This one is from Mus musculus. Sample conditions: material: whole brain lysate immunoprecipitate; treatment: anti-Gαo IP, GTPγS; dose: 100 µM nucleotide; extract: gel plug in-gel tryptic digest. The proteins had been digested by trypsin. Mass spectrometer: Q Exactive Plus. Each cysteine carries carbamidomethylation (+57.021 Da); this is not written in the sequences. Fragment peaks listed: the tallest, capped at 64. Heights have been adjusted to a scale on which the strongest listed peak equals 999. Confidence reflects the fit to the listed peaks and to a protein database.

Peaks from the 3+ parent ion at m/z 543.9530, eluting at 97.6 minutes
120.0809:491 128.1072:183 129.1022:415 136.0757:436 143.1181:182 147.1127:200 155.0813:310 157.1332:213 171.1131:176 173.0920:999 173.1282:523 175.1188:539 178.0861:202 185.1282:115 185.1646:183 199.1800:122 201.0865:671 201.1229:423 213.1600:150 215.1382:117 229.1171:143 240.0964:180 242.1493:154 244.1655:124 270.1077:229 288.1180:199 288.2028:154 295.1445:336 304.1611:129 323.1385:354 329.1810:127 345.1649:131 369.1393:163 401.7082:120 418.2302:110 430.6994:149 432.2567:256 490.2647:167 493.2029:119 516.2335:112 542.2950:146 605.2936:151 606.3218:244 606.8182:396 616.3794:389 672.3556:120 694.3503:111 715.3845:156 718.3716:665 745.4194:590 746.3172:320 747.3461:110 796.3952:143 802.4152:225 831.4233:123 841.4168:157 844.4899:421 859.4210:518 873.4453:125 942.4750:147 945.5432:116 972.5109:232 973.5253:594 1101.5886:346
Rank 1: AESLQQEVEALKER (0.99)
Modified residues: none
Formula: C68H116N20O26
Calculated monoisotopic mass: 1628.8370 Da
Matched intensity: 39%
Cleavages seen: 10 of 13
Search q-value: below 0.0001
Source protein: Dynactin subunit 1 (Dctn1, O08788)
Location: 318-331
Measured neutral mass: 1628.837 Da
Order taken from the database: A1-E2, L4-Q5, A10-L11
Ion assignments: a(2) at 173.0920, y(1) at 175.1188, b(2) at 201.0865, b(3)-H2O at 270.1077, b(3) at 288.1180, y(2) at 304.1611, internal SLQ at 329.1810, y(3) at 432.2567, y(9)-H2O²⁺ at 542.2950, y(10)-H2O²⁺ at 606.3218, y(10)-NH3²⁺ at 606.8182, y(5) at 616.3794, y(12)²⁺ at 715.3845, y(6) at 745.4194, y(7) at 844.4899, y(8) at 973.5253, y(9) at 1101.5886